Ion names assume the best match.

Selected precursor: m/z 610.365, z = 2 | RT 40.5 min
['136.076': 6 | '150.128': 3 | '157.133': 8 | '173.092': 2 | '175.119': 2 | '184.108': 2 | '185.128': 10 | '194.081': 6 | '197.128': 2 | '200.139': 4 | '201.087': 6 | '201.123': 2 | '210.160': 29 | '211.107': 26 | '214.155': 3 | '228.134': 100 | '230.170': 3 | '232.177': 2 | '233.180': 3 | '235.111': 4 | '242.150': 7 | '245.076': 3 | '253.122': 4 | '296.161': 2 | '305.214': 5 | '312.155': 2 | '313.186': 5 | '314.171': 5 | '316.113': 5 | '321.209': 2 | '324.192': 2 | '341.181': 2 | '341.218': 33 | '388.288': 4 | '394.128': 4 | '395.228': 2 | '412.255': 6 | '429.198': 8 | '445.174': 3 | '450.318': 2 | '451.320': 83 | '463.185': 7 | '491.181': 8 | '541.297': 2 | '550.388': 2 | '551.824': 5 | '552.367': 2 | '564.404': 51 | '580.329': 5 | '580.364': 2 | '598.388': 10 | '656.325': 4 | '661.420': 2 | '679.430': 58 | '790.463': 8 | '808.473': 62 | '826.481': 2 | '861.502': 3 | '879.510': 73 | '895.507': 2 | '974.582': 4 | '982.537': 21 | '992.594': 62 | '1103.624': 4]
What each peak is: y1 451.320, y2 564.404, y3 679.430, y4 808.473, y5 879.510, y6 992.594, b2 228.134, b3 341.218, b4 412.255, b5 541.297, b6 656.325, y3-H2O 661.420, y4-H2O 790.463, y5-H2O 861.502, y6-H2O 974.582, y7-NH3 1103.624, y7-H2O 2+ 551.824, b2-NH3 211.107, b3-NH3 324.192, b4-NH3 395.228, a2 200.139, int. LA-CO 157.133, int. AE-CO 173.092, int. LA 185.128, int. AE 201.087, int. QL-CO 214.155, int. QL 242.150, int. ED 245.076, int. LAE-H2O 296.161, int. QLA 313.186, int. LAE 314.171, int. AED 316.113, int. LAED 429.198, cleaved tag 305.214
Leading candidate: VQLAEDLK(tmtpro)
Est. probability: 99%
Molecular formula: C48[13C]7H95N11[15N]2O17; Explained intensity: 82%; Backbone bonds with an ion: 6 of 7; Order not shown by the fragments: V1-Q2

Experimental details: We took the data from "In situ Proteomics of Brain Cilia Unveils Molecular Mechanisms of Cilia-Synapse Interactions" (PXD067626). The material is from Mus musculus. The sample: extract: streptavidin-enriched biotinylated proteins; fraction: fraction 3. Digestion was done with trypsin. Fragment ions were generated by HCD.